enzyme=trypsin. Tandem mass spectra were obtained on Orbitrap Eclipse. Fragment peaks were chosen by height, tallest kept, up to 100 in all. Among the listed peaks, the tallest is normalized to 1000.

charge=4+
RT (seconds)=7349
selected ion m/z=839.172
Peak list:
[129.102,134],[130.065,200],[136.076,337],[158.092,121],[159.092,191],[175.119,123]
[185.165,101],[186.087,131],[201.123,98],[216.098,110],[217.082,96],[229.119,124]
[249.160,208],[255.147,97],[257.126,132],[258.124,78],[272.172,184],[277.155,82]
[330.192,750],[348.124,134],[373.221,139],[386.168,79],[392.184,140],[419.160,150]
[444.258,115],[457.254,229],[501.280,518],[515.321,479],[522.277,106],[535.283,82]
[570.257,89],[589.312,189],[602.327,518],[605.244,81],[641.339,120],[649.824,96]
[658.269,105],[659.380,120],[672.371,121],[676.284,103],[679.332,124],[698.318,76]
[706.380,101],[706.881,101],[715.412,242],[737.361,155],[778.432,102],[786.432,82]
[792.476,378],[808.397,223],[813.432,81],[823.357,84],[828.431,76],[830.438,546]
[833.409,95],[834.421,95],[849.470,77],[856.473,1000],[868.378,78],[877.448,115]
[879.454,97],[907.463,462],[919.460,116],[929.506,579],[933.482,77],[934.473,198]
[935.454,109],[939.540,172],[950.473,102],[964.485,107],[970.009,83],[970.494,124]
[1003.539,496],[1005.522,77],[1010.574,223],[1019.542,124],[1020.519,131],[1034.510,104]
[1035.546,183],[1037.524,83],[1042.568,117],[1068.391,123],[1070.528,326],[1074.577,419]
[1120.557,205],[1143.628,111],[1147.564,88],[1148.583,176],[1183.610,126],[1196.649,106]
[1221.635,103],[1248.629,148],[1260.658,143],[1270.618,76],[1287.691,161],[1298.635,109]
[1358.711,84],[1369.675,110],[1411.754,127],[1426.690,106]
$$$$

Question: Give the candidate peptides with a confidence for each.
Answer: SQLGDHVAVYLDAGPSEQQAGSTIVDLTGATPR
Match confidence: almost certain
Alternatives: none in contention

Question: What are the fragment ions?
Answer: imm Y (136.076), y_1-17 (158.092), y_1 (175.119), b_2 (216.098), y_2-17 (255.147), int. QAG (257.126), y_2 (272.172), y_3 (373.221), int. EQQ (386.168), int. YLD (392.184), y_4 (444.258), y_5 (501.280), y_6 (602.327), b_12^2+ (649.824), y_7 (715.412), b_7 (737.361), b_8 (808.397), y_8 (830.438), b_9 (907.463), y_9 (929.506), y_19^2+ (964.485), b_10 (1070.528), y_11 (1143.628), b_11 (1183.610), y_13 (1287.691), b_12 (1298.635), b_13 (1369.675), b_14 (1426.690)

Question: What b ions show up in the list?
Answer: b2, b7, b8, b9, b10, b11, b12, b13 and b14.

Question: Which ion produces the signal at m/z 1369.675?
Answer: Ion: b_13. m/z: 1369.675. Corresponds to the first 13 residues (SQLGDHVAVYLDA), charge 1+.